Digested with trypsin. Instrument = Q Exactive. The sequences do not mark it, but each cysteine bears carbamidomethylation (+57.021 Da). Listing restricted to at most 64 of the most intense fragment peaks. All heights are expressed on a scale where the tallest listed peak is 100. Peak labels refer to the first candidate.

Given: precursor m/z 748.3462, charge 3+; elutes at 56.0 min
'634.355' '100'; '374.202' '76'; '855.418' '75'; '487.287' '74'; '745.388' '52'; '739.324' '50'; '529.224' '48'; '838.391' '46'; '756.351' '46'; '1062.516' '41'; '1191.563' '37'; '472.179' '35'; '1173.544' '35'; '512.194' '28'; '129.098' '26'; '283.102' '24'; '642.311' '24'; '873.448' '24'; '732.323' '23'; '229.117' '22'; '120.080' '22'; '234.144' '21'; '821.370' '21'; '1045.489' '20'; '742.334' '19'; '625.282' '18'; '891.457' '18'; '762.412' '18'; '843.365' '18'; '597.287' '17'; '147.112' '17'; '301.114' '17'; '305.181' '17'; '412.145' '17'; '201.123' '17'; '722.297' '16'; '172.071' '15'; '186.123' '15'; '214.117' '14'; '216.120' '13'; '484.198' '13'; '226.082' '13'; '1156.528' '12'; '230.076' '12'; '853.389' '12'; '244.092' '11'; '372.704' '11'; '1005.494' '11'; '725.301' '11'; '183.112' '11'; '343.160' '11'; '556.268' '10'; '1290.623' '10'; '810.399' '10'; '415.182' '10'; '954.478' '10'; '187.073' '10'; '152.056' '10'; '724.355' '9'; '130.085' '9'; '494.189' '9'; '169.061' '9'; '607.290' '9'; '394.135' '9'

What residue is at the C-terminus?
That is lysine (K).

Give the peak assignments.
147.11 [y1+ +K] | 234.14 [y2+ +S] | 305.18 [y3+ +A] | 472.18 [y4+ +S[Phospho]] | 415.18 [b4+] | 529.22 [b5+ +N] | 642.31 [b6+ +I] | 756.35 [b7+ +N] | 855.42 [b8+ +V] | 954.48 [b9+ +V] | 130.09 [y1-NH3+] | 374.20 [y4-H3PO4+] | 487.29 [y5-H3PO4+] | 634.36 [y6-H3PO4+] | 762.41 [y7-H3PO4+] | 843.37 [y7-NH3+] | 891.46 [y8-H3PO4+] | 1005.49 [y9-H3PO4+] | 1062.52 [y10-H3PO4+] | 1191.56 [y11-H3PO4+] | 1290.62 [y12-H3PO4+] | 512.19 [b5-NH3+] | 625.28 [b6-NH3+] | 739.32 [b7-NH3+] | 838.39 [b8-NH3+] | 742.33 [parent-H2O+++] | 169.06 [internal GE-H2O] | 172.07 [internal GN] | 186.12 [internal NV-CO] | 187.07 [internal GE] | 201.12 [internal VE-CO] | 214.12 [internal NV] | 226.08 [internal NE-H2O] | 229.12 [internal VE] | 230.08 [internal DN] | 244.09 [internal NE] | 283.10 [internal EGN-H2O] | 301.11 [internal EGN] | 343.16 [internal DNI] | 120.08 [imm. F]

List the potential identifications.
  LGEDNINVVEGNEQFIS[Phospho]ASK (very strong)

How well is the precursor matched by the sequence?
The computed m/z is 748.3458; the error is therefore +0.6 ppm.